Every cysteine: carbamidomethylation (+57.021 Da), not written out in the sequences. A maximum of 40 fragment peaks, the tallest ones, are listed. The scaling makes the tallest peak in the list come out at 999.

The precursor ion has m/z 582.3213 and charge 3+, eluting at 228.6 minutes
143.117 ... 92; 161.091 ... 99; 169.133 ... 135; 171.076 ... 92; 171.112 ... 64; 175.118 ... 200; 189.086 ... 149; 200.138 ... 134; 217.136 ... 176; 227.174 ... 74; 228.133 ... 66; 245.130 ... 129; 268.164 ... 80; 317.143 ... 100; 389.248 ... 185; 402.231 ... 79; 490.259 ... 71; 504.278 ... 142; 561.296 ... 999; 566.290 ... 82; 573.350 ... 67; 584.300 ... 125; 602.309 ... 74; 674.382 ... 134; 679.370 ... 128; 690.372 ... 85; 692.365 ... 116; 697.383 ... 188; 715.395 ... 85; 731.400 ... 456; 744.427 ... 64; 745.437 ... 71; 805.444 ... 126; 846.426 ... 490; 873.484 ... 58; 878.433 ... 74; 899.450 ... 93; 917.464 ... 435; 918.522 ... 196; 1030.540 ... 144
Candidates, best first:
- STAGIATLLADGLGDTIR, secure
Modified residues: none
Chemical formula: C74H129N21O27
Theoretical neutral mass: 1743.9367 Da
Precursor mass error: +3.1 ppm
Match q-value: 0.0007
Precursor neutral mass: 1743.942 Da
Ion assignments: 175.118 = y_1 | 389.248 = y_3 | 504.278 = y_4 | 561.296 = y_5 | 674.382 = y_6 | 731.400 = y_7 | 846.426 = y_8 | 917.464 = y_9 | 1030.540 = y_10 | 189.086 = b_2 | 317.143 = b_4 | 602.309 = b_7 | 715.395 = b_8 | 899.450 = y_9-H2O | 171.076 = b_2-H2O | 584.300 = b_7-H2O | 697.383 = b_8-H2O | 161.091 = a_2 | 143.117 = GI-CO internal | 171.112 = GI internal | 227.174 = LL internal | 228.133 = GLG internal

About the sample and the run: For digestion, trypsin was used. Mass spectrometer: Q Exactive. Fragmentation method: HCD.